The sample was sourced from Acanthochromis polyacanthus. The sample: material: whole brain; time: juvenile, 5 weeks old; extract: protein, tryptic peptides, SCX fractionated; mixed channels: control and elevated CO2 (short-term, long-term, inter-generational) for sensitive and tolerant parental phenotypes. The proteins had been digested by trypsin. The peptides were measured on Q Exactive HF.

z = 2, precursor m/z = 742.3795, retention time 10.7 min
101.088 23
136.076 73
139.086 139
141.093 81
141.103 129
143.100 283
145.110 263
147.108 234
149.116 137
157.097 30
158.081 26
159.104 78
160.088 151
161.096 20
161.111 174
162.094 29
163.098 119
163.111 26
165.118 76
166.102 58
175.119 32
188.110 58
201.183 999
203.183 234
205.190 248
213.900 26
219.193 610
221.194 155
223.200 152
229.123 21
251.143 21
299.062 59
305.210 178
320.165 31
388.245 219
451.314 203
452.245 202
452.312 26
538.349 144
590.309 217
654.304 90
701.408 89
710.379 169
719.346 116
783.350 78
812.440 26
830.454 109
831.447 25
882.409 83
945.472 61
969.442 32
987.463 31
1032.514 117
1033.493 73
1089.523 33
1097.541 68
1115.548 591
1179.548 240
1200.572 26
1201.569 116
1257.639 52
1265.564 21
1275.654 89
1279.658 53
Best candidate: [+304.2054]-M[+15.9949]SDEYSK[+304.2054] (0.90)
Precursor mass error: -2.8 ppm | Cleavages seen: 6 of 6 | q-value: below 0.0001 | From protein: Synaptic vesicle glycoprotein 2A (A0A3Q1GMT9) | Stretches of unproven order: none
Peak labels: 136.076 immonium Y, 305.210 intact tag, 451.314 y1, 452.245 b1, 538.349 y2, 590.309 b3-CH4SO, 654.304 b3, 701.408 y3, 710.379 parent-CH4SO++, 719.346 b4-CH4SO, 783.350 b4, 812.440 y4-H2O, 830.454 y4, 882.409 b5-CH4SO, 945.472 y5, 969.442 b6-CH4SO, 1032.514 y6